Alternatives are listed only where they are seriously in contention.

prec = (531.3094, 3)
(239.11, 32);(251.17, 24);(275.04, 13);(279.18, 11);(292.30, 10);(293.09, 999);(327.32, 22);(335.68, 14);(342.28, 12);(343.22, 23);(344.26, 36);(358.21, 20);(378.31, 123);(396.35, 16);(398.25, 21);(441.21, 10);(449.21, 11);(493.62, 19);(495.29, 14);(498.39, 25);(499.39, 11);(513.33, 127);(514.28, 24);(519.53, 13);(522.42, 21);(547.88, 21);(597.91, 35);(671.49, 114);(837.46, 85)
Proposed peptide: IHFK(tmt)PELPPER (confidence 60%)
Annotated peaks:
(239.11, 32) "?";(251.17, 24) "b2";(275.04, 13) "?";(279.18, 11) "?";(292.30, 10) "?";(293.09, 999) "?";(327.32, 22) "?";(335.68, 14) "?";(342.28, 12) "?";(343.22, 23) "?";(344.26, 36) "?";(358.21, 20) "?";(378.31, 123) "b4++";(396.35, 16) "?";(398.25, 21) "b3";(441.21, 10) "?";(449.21, 11) "?";(493.62, 19) "?";(495.29, 14) "?";(498.39, 25) "y4";(499.39, 11) "y4 iso1";(513.33, 127) "?";(514.28, 24) "?";(519.53, 13) "?";(522.42, 21) "?";(547.88, 21) "b7++";(597.91, 35) "y8++";(671.49, 114) "y9++";(837.46, 85) "y7"

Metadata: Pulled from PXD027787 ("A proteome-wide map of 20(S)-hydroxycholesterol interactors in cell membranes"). In terms of species, the sample is from Mus musculus. Recorded for this sample: strain: NIH3T3; material: cell lysate; extract: biotinylated 20(S)-hydroxycholesterol probe pulldown; method: TMT6plex labelling, real-time search. Proteolysis: trypsin. The data were collected using CID fragmentation. Fragment tolerance: 0.5 m/z.